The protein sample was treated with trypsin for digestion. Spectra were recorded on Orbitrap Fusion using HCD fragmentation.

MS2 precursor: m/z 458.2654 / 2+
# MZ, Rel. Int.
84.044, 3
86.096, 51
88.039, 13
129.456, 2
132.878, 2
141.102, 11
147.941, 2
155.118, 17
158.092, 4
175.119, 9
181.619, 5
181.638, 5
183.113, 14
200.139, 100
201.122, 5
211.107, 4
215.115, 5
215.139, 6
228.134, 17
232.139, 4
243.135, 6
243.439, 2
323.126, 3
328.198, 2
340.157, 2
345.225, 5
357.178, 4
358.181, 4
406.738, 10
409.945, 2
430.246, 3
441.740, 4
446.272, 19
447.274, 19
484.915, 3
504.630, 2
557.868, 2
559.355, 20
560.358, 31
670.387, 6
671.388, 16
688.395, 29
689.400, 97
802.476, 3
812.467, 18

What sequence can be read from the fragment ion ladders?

With a charge of 2+, the precursor at m/z 458.2654 amounts to 914.516 Da as a neutral molecule.

y ladder from the C-terminus, baseline water + proton = 19.018:
y1 175.119: +156.101 = R
y2 232.139: +57.020 = G
y3 345.225: +113.086 = L/I
y4 446.272: +101.047 = T
y5 559.355: +113.083 = L/I
y6 688.395: +129.040 = E
Going from the last y ion to the whole peptide (MH+): 227.13 = a mass that would fit A + R, or L/I + N, or Q + V

b series, read from the N-terminus, starting from a proton (1.007):
b2 228.134: +227.127 = a mass that would fit A + R, or L/I + N, or Q + V
b3 357.178: +129.044 = E

Result: [227.127]ELTLGR, incomplete where a mass is shown. I and L are not distinguished.

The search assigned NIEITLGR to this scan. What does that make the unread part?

Gap 227.127 -> NI (227.127)
Peptide mass: 914.519 Da (calculated).

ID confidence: high, 99%
Ion assignments: 175.119 -> y1 +R, 232.139 -> y2 +G, 345.225 -> y3 +L, 446.272 -> y4 +T, 559.355 -> y5 +I, 688.395 -> y6 +E, 228.134 -> b2 +NI, 357.178 -> b3 +E, 158.092 -> y1-NH3, 215.115 -> y2-NH3, 328.198 -> y3-NH3, 670.387 -> y6-H2O, 211.107 -> b2-NH3, 200.139 -> a2, 215.139 -> IT internal, 243.135 -> IE internal, 84.044 -> E-H2O immonium, 86.096 -> L/I immonium